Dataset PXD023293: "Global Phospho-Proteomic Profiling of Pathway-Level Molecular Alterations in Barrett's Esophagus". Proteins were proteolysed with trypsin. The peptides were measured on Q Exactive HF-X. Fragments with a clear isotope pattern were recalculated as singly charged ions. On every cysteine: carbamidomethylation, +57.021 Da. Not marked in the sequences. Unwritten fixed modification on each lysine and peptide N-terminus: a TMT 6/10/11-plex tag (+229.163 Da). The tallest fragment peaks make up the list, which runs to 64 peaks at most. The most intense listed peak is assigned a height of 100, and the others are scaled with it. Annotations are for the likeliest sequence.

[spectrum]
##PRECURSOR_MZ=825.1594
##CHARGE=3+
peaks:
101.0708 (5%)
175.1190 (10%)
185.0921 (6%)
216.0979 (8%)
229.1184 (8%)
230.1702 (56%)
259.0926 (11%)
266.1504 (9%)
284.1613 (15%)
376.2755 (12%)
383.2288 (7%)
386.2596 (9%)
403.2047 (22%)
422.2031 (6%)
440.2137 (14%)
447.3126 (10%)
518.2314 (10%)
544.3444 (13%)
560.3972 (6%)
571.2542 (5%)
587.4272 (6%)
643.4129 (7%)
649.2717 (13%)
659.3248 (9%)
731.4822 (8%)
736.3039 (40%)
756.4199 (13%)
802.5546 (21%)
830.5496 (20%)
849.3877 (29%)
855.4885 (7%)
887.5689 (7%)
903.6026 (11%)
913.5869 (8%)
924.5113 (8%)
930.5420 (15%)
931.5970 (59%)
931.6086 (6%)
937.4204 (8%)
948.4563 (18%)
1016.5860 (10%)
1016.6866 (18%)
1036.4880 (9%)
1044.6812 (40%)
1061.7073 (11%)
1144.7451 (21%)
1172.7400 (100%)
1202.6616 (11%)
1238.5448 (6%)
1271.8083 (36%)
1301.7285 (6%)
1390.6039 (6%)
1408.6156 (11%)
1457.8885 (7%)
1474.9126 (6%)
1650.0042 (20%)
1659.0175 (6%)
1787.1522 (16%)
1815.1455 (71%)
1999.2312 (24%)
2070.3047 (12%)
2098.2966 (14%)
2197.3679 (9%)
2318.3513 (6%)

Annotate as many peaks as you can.
101.07	Imm-Q
185.09	int PS
229.12	int VE
230.17	intact tag
259.09	y(2)-H2O
266.15	int PSV-H2O
284.16	int PSV
383.23	int PSVV
544.34	int WK
587.43	b(1)
643.41	int VWK
659.32	y(6)
731.48	b(3)
802.55	a(4)
830.55	b(4)
903.60	a(5)
913.59	b(5)-H2O
931.60	b(5)
1016.59	y(7)
1016.69	a(6)
1044.68	b(6)
1144.75	a(7)
1172.74	b(7)
1202.66	y(8)
1271.81	b(8)
1301.73	y(9)
1457.89	b(9)
1787.15	a(10)
1815.15	b(10)
1999.23	b(12)
2070.30	a(13)
2098.30	b(13)
2197.37	b(14)

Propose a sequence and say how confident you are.
* KSGVTIQVWKPSVVEE [confident, 99%]